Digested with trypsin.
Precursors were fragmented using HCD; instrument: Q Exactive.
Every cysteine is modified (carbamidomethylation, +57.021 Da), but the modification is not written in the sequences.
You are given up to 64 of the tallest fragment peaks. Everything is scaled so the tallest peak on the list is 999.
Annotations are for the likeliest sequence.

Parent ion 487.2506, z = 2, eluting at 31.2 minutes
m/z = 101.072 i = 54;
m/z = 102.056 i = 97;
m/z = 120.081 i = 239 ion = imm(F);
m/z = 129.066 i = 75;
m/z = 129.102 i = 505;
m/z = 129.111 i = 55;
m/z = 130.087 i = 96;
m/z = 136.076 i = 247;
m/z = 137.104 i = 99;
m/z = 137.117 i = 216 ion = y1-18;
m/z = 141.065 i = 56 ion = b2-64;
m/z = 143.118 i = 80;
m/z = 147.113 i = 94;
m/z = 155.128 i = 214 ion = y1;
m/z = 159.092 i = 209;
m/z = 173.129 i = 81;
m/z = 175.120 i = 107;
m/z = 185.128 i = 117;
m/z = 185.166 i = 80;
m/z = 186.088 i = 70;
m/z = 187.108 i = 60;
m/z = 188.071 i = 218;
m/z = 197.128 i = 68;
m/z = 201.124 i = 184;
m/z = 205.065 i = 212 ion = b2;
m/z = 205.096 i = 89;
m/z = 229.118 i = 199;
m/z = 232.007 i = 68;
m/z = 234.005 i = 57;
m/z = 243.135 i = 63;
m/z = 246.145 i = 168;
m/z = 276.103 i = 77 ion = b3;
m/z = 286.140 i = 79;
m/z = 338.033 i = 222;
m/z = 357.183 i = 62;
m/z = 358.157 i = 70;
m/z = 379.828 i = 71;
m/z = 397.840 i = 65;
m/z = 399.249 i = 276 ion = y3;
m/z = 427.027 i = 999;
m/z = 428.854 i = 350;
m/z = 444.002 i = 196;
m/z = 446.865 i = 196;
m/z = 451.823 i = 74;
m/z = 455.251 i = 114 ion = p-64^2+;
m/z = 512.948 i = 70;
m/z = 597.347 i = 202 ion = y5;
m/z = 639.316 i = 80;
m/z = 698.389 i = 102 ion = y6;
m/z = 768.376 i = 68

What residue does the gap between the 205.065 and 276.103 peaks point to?
The match is alanine (A): gap 71.038, residue mass 71.037.

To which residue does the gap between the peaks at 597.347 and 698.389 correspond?
The spacing comes out at 101.042. That corresponds to threonine (T), residue mass 101.048.

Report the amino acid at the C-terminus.
Lysine, i.e. K.

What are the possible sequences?
M[Oxidation]GATPTPFK[Label:13C(6)15N(2)] - secure, 99%

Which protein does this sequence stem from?
Tight junction protein 2 (TJP2, Q9UDY2, Homo sapiens), residues 452 to 460.

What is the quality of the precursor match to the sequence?
The theoretical m/z is 487.2488, which gives an error of +3.7 ppm.

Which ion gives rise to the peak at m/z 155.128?
m/z 155.128 corresponds to y1, i.e. the last residue (K), charge 1+.